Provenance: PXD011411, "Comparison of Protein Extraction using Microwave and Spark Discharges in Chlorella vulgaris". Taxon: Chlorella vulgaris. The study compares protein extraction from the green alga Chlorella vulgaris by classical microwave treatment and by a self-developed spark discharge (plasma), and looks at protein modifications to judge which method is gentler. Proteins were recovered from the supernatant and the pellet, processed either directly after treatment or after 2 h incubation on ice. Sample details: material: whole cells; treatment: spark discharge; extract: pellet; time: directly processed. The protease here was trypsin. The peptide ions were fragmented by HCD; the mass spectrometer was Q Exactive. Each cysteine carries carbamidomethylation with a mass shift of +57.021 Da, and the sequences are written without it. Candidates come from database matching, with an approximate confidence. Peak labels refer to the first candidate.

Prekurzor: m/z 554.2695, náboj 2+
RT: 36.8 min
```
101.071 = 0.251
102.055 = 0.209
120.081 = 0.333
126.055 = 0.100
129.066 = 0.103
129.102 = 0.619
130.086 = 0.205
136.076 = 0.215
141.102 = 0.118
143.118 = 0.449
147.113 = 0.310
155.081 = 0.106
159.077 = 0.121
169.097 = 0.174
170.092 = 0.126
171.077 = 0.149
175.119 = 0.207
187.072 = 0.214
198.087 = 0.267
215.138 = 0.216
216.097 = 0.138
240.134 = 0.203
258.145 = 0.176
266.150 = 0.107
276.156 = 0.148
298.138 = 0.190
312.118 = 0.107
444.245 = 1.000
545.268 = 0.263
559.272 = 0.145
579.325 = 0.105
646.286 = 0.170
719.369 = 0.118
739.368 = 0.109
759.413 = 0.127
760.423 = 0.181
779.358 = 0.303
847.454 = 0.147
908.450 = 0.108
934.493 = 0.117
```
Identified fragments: no assignments
Best candidate: no reliable match